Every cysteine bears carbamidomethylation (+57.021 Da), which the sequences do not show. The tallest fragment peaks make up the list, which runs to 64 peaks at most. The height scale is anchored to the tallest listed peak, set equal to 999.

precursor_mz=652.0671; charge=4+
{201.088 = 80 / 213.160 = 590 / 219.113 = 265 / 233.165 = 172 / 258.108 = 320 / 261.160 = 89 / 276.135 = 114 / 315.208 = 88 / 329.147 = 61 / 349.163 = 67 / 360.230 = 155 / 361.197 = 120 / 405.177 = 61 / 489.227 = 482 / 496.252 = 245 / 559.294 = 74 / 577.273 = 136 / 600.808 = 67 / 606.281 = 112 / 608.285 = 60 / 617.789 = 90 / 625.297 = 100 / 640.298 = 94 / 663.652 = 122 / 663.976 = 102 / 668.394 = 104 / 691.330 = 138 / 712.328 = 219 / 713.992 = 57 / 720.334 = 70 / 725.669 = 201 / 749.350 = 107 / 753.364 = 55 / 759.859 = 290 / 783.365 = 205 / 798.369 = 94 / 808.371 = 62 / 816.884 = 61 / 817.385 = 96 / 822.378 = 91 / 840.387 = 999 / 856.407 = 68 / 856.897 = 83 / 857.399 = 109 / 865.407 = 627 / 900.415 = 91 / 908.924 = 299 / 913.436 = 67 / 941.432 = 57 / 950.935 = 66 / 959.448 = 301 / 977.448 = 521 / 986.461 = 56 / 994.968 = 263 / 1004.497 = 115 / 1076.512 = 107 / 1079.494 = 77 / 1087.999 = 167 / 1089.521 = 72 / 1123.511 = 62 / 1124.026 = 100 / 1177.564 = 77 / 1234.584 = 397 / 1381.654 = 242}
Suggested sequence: VLFAGEATSPNHFGTVHGASETGYR - almost certain
Chemical formula: C115H169N33O37 | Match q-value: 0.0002 | Organism: Galleria mellonella | Neutral mass: 2604.239 Da
Identified fragments: 496.252 y(4), 625.297 y(5), 712.328 y(6), 783.365 y(7), 840.387 y(8), 977.448 y(9), 489.227 y(9)²⁺, 1076.512 y(10), 1177.564 y(11), 1234.584 y(12), 1381.654 y(13), 691.330 y(13)²⁺, 759.859 y(14)²⁺, 816.884 y(15)²⁺, 865.407 y(16)²⁺, 577.273 y(16)³⁺, 908.924 y(17)²⁺, 606.281 y(17)³⁺, 959.448 y(18)²⁺, 994.968 y(19)²⁺, 663.652 y(19)³⁺, 1087.999 y(21)²⁺, 725.669 y(21)³⁺, 1123.511 y(22)²⁺, 749.350 y(22)³⁺, 798.369 y(23)³⁺, 213.160 b(2), 360.230 b(3), 822.378 y(8)-H2O, 808.371 y(15)-NH3²⁺, 856.407 y(16)-H2O²⁺, 856.897 y(16)-NH3²⁺, 900.415 y(17)-NH3²⁺, 950.935 y(18)-NH3²⁺, 986.461 y(19)-NH3²⁺, 1079.494 y(21)-NH3²⁺, 201.088 internal EA, 219.113 internal FA, 233.165 internal LF-CO, 258.108 internal AGE, 261.160 internal LF, 276.135 internal FAG, 329.147 internal AGEA, 349.163 internal PNH, 405.177 internal FAGE, 817.385 y(15)²⁺ M+1, 857.399 y(16)-NH3²⁺ M+1

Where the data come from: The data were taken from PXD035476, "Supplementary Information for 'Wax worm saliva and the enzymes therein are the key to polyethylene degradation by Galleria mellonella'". Source species: Galleria mellonella. Conditions of this sample: material: saliva; time: larva; medium: beeswax. Digestion enzyme: trypsin. Run on Q Exactive HF.